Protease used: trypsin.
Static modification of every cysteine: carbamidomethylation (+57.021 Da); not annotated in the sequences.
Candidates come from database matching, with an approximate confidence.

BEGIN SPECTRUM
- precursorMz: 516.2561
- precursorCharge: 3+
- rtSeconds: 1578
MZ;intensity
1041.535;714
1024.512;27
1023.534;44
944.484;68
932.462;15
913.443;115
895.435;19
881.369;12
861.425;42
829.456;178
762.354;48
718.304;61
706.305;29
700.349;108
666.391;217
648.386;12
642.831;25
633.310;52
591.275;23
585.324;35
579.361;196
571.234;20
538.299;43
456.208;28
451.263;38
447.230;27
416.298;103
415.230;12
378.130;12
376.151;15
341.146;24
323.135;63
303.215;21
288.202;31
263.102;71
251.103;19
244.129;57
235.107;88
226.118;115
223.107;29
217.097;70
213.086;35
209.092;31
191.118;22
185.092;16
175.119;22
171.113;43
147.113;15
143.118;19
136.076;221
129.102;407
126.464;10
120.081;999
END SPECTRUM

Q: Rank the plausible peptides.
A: FDDKPDYSYLRK (prob. 0.99)

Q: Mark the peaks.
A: 120.081 immonium F; 129.102 y1-H2O; 136.076 immonium Y; 147.113 y1; 185.092 int(PD-CO); 213.086 int(PD); 223.107 int(YS-CO); 235.107 a2; 244.129 int(DK); 251.103 int(YS); 263.102 b2; 303.215 y2; 376.151 int(PDY); 378.130 b3; 415.230 y6^2+; 416.298 y3; 456.208 int(DDKP); 579.361 y4; 585.324 y9^2+; 642.831 y10^2+; 648.386 y5-H2O; 666.391 y5; 700.349 y11^2+; 718.304 b6; 829.456 y6; 881.369 b7; 944.484 y7; 1023.534 y8-H2O; 1024.512 y8-NH3; 1041.535 y8

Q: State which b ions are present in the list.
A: b2, b3, b6 and b7.

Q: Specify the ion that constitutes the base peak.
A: The ion observed at m/z 120.081 is immonium F. It represents the immonium ion of phenylalanine.

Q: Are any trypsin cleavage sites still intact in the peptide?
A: The chain stayed uncut after R11, which makes 1.